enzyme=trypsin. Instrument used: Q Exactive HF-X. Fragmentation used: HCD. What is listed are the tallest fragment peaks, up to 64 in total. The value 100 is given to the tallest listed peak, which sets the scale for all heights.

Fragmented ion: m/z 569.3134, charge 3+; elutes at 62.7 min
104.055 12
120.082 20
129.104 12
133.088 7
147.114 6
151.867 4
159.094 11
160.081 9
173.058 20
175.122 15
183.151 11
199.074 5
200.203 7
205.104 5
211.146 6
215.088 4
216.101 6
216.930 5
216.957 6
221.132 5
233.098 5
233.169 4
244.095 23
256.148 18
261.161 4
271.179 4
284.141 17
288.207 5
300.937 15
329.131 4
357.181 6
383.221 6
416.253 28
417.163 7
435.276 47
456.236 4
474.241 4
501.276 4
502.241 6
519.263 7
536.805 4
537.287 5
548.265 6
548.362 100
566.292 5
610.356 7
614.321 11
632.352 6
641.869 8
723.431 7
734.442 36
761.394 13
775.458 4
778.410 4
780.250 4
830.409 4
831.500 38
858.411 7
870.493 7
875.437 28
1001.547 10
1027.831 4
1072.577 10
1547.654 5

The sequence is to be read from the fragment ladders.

The 3+ precursor at m/z 569.3134 corresponds to a neutral mass of 1704.918 Da.

y ladder (C-terminus first), start = water + proton (19.018):
y1 175.122: +156.104 = R
y2 288.207: +113.085 = L/I
y3 435.276: +147.069 = F
y4 548.362: +113.086 = L/I
y5 734.442: +186.080 = W
y6 831.500: +97.058 = P
End of the y ladder to MH+: 874.43 = a gap, left open

b series, read from the N-terminus, beginning at a proton (1.007):
b2 173.058: +172.051 = perhaps D + G (order unknown)
b3 244.095: +71.037 = A
b4 357.181: +113.086 = L/I
b6 614.321: +257.140 = perhaps E + K, or R + T (order unknown)
b7 761.394: +147.073 = F
b8 875.437: +114.043 = N

From these steps alone: {172.051}AL{257.140}FNPWLFLR. L = Leu or Ile.

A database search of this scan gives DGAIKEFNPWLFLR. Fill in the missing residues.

172.051 = DG (calculated 172.048)
257.140 = KE (calculated 257.138)
Peptide mass: 1704.899 Da (calculated).

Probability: 99%
Fragment ions:
y4	548.362
y3	435.276
y6	831.500
y5	734.442
y6++	416.253
b8	875.437
b3	244.095
b2	173.058
immonium F	120.082
PW-CO internal	256.148
PW internal	284.141
y1	175.122
b7	761.394
b6	614.321
immonium W	159.094
b8-NH3	858.411
KEFN internal	519.263
b4	357.181
a3	216.101
y2	288.207
LF-CO internal	233.169
LF internal	261.161
y2-NH3	271.179